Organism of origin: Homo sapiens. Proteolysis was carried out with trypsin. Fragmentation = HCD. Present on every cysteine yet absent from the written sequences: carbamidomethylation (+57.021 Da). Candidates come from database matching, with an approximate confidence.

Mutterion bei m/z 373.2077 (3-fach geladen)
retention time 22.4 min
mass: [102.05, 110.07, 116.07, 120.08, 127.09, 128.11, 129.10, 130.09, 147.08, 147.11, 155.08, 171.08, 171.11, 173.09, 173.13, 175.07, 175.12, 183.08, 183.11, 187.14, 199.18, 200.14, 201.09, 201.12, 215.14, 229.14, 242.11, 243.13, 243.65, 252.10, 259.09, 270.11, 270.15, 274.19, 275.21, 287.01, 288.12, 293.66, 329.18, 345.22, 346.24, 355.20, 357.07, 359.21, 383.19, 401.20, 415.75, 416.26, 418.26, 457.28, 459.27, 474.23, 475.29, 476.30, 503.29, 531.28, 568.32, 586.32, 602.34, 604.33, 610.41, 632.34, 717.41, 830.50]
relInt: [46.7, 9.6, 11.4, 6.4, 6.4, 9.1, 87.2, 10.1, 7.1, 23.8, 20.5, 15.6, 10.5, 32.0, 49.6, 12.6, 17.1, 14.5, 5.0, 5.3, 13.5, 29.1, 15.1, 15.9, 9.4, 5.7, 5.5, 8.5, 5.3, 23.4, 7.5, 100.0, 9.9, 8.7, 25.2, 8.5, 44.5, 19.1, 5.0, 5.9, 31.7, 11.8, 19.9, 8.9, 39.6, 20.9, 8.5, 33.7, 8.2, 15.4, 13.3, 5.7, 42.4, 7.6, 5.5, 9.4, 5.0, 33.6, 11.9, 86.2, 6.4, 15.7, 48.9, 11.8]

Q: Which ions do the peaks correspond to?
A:
147.11	y1 +K
275.21	y2 +K
346.24	y3 +A
475.29	y4 +E
604.33	y5 +E
717.41	y6 +I
359.21	y6++
830.50	y7 +L
415.75	y7++
459.27	y8++ +S
201.09	b2 +(ac)-AS
288.12	b3 +S
401.20	b4 +L
129.10	y1-H2O
130.09	y1-NH3
457.28	y4-H2O
229.14	y4-H2O++
586.32	y5-H2O
293.66	y5-H2O++
183.08	b2-H2O
270.11	b3-H2O
383.19	b4-H2O
173.09	a2
147.08	internal-SS-CO
173.13	internal-SL-CO
175.07	internal-SS
183.11	internal-SL-H2O
200.14	internal-AK
201.12	internal-SL
215.14	internal-IE-CO
243.13	internal-IE
259.09	internal-EE
329.18	internal-EAK
102.05	immonium E

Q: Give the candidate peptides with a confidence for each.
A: (ac)-ASSLIEEAKK
Match probability: 0.99

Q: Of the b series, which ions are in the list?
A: b2, b3 and b4.

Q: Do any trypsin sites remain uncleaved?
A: 1 altogether: after K9.

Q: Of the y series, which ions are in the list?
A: y1, y2, y3, y4, y5, y6, y7 and y8.